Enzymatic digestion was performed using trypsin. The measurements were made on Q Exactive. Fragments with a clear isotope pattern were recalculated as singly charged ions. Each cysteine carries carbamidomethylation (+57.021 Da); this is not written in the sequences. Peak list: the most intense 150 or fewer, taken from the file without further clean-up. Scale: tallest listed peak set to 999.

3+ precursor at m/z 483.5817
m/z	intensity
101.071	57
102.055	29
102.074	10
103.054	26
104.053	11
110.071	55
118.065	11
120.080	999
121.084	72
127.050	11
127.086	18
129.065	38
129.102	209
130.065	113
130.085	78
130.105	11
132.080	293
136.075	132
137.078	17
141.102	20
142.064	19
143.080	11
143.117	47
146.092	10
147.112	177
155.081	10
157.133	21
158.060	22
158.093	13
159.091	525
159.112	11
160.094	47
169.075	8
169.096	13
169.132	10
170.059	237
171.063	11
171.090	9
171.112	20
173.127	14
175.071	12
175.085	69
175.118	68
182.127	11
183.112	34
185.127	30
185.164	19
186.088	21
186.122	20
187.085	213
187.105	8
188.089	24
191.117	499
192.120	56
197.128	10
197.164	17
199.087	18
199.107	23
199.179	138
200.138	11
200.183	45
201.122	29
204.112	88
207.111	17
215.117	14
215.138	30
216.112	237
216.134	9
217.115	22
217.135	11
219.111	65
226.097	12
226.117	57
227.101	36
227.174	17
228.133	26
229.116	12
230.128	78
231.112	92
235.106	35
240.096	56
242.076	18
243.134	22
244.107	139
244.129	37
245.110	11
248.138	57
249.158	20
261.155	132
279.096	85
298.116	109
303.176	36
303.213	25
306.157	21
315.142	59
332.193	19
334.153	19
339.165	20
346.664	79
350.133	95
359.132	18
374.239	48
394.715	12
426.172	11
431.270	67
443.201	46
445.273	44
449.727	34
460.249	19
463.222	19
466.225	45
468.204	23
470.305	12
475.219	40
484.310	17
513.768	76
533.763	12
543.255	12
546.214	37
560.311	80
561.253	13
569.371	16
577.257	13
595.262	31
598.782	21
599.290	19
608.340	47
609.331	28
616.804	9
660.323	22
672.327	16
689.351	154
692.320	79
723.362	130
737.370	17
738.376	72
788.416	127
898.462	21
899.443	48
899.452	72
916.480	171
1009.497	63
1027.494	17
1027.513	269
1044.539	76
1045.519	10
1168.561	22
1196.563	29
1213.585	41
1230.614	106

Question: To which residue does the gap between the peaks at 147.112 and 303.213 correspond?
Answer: Gap of 156.101 observed, consistent with residue mass 156.101 for arginine (R).

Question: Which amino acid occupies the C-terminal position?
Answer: K, that is, lysine.

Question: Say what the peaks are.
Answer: 101.071 [imm. Q] | 102.055 [imm. E] | 102.074 [imm. Q isotope] | 120.080 [imm. F] | 121.084 [imm. F isotope] | 129.102 [y1-H2O] | 130.085 [y1-NH3] | 130.105 [y1-H2O isotope] | 147.112 [y1] | 159.091 [imm. W] | 160.094 [imm. W isotope] | 191.117 [a2] | 192.120 [a2 isotope] | 200.138 [QV-CO internal] | 201.122 [VE-CO internal] | 219.111 [b2] | 228.133 [QV internal] | 229.116 [VE internal] | 303.213 [y2] | 306.157 [FW-CO internal] | 315.142 [WQ internal] | 334.153 [FW internal] | 394.715 [y6++] | 431.270 [y3] | 443.201 [WQQ internal] | 513.768 [y8-H2O++] | 560.311 [y4] | 672.327 [y5-NH3] | 689.351 [y5] | 788.416 [y6] | 898.462 [y7-H2O] | 899.452 [y7-NH3] | 916.480 [y7] | 1027.513 [y8-NH3] | 1044.539 [y8] | 1213.585 [y9-NH3] | 1230.614 [y9]

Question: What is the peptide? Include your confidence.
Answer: AFWQQVEEQRK
Assignment confidence: very high

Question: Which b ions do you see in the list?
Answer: b2.

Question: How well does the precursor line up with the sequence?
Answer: From the calculated m/z, 483.5809, an error of +1.7 ppm follows.

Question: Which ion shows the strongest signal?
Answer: m/z 120.080 is labelled imm. F, which refers to the immonium ion of phenylalanine.